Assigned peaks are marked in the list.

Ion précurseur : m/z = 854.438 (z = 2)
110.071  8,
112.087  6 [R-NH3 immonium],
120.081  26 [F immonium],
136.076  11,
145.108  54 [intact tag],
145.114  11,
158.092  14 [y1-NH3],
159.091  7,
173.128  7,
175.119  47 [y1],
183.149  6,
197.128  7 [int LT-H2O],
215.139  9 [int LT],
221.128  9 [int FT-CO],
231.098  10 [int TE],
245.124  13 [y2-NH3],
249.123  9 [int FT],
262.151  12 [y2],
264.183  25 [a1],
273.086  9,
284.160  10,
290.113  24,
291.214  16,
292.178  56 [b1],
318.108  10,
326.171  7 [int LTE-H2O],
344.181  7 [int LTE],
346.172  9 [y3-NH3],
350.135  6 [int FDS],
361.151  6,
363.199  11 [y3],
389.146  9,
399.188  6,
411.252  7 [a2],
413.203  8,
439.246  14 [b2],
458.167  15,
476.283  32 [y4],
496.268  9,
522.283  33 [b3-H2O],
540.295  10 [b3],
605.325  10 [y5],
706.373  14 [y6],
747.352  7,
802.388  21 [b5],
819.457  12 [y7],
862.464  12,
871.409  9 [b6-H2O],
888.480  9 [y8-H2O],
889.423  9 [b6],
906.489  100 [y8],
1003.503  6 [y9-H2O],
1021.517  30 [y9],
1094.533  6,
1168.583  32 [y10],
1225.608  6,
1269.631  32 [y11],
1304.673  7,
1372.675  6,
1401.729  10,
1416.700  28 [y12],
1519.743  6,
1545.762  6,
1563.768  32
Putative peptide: (itraq4)-FFTFDSLTELTSR
Probability: 99%
Calculated monoisotopic mass: 1706.8637 Da
Protein's organism: Mus musculus
Measured neutral mass: 1706.861 Da
Order not shown by the fragments: none

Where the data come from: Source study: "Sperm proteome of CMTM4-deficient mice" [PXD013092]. The biological source of the sample is Mus musculus. Conditions of this sample: material: sperm; itraq mix: Cmtm4 knockout and wild type. Peptides were generated by digestion with trypsin. Spectra were acquired on Q Exactive.